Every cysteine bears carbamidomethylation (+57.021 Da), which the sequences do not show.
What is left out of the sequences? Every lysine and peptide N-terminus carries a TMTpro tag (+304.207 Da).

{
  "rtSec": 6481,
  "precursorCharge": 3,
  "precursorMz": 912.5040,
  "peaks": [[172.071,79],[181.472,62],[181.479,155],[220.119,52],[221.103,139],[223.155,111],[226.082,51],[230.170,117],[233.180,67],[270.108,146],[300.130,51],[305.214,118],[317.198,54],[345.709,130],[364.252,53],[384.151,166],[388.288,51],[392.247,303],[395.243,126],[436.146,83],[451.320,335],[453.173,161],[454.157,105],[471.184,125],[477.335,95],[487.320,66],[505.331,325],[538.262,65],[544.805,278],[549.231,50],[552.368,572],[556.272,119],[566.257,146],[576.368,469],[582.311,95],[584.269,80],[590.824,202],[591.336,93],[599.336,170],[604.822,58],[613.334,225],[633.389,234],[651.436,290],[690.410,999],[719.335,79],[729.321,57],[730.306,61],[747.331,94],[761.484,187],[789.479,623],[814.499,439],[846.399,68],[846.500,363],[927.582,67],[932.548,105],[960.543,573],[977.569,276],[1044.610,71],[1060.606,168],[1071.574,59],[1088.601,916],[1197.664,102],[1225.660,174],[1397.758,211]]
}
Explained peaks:
172.071	GN internal
270.108	PGD internal
300.130	GNQ internal
305.214	cleaved tag
364.252	a1
384.151	PGDN internal
392.247	b1
451.320	y1
471.184	PGDNS internal
477.335	a2
487.320	b2-H2O
505.331	b2
552.368	y2
576.368	b3
584.269	PGDNSI internal
604.822	b10-NH3^2
613.334	b10^2
633.389	b4
651.436	y3
690.410	b5
761.484	a6
789.479	b6
814.499	y4
846.500	b7
927.582	y5
932.548	a8
960.543	b8
1060.606	a9
1071.574	b9-NH3
1088.601	b9
1197.664	a10
1225.660	b10
1397.758	y10
Call: SIAGGVGNQHIPGDNSIYVTK
ID confidence: high
Elemental formula: C108[13C]14H197N29[15N]4O37
Cleavages seen: 16 of 20
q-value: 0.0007
Peptide ends: one end was not made by the enzyme

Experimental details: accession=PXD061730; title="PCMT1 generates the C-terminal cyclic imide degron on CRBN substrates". The study's record names Homo sapiens and Mus musculus. Experimental condition: run type: fraction series; material: hippocampus; tmt channels: wild type and Crbn knockout mice (4 each); fraction: 14. Protease for the digest: trypsin. MS2 spectra: HCD, acquired on Orbitrap Eclipse.